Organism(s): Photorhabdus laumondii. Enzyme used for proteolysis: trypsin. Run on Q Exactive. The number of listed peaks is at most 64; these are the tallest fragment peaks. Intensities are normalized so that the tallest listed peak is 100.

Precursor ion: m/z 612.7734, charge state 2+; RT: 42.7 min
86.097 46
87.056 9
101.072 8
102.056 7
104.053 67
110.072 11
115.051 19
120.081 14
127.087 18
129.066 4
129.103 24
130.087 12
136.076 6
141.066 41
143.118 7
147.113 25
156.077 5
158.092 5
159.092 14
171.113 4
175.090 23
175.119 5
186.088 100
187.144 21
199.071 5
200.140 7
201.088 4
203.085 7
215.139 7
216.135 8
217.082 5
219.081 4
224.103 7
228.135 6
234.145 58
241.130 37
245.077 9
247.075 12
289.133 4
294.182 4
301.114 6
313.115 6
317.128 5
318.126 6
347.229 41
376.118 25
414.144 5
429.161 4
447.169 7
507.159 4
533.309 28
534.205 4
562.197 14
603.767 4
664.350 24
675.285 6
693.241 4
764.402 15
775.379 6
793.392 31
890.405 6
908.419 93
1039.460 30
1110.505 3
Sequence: GGAMDEMWLSK
Probability: 99%
Share of listed intensity explained: 76%
Bonds covered: 9 of 10
Protein's organism: Photorhabdus laumondii
Ions assigned: {"immonium L/I": 86.097, "a2": 87.056, "internal GA-CO": 101.072, "immonium E": 102.056, "immonium M": 104.053, "b2": 115.051, "internal GA": 129.066, "y1-H2O": 129.103, "y1-NH3": 130.087, "y1": 147.113, "a3": 158.092, "immonium W": 159.092, "internal AM-CO": 175.090, "b3": 186.088, "internal AM": 203.085, "y2-H2O": 216.135, "internal DE-CO": 217.082, "internal MD-CO": 219.081, "y2": 234.145, "internal DE": 245.077, "internal MD": 247.075, "a4": 289.133, "b4": 317.128, "internal MW": 318.126, "y3": 347.229, "internal MDE": 376.118, "b5-H2O": 414.144, "internal EMW-H2O": 429.161, "internal EMW": 447.169, "internal MDEM": 507.159, "y4": 533.309, "internal DEMW": 562.197, "parent-H2O++": 603.767, "y5": 664.350, "y6-H2O": 775.379, "y6": 793.392, "y7-H2O": 890.405, "y7": 908.419, "y8": 1039.460, "y9": 1110.505}